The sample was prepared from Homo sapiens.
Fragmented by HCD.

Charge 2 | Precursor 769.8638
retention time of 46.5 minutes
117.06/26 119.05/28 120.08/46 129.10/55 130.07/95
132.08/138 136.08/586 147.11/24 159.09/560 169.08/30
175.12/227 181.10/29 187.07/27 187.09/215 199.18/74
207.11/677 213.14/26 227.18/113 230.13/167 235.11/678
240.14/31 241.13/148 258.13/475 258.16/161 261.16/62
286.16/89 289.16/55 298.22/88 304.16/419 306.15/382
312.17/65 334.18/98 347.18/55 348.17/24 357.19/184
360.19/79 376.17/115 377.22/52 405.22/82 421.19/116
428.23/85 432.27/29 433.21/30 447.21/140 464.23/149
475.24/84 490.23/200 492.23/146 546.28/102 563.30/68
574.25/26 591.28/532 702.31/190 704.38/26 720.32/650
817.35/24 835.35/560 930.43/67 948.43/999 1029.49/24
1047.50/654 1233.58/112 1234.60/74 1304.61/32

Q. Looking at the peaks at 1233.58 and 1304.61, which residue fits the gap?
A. The peaks are 71.03 apart, matching alanine (A) with residue mass 71.04.

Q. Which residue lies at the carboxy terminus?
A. R, arginine.

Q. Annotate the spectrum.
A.
175.12 → y1
304.16 → y2
433.21 → y3
490.23 → y4
591.28 → y5
720.32 → y6
835.35 → y7
948.43 → y8
1047.50 → y9
1233.58 → y10
1304.61 → y11
235.11 → b2
306.15 → b3
492.23 → b4
704.38 → b6
286.16 → y2-H2O
574.25 → y5-NH3
702.31 → y6-H2O
817.35 → y7-H2O
1029.49 → y9-H2O
207.11 → a2
464.23 → a4
187.07 → int. GE
230.13 → int. AW-CO
258.13 → int. AW
357.19 → int. AWV
421.19 → int. YAW
136.08 → immonium Y
159.09 → immonium W

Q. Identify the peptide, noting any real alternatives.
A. AYAWVLDETGEER (prob. 0.99)

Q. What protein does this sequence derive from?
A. HBS1-like protein (HBS1L, Q9Y450), residues 308 to 320.

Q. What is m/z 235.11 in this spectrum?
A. You are looking at b2 at m/z 235.11, which corresponds to the first 2 residues (AY), charge 1+.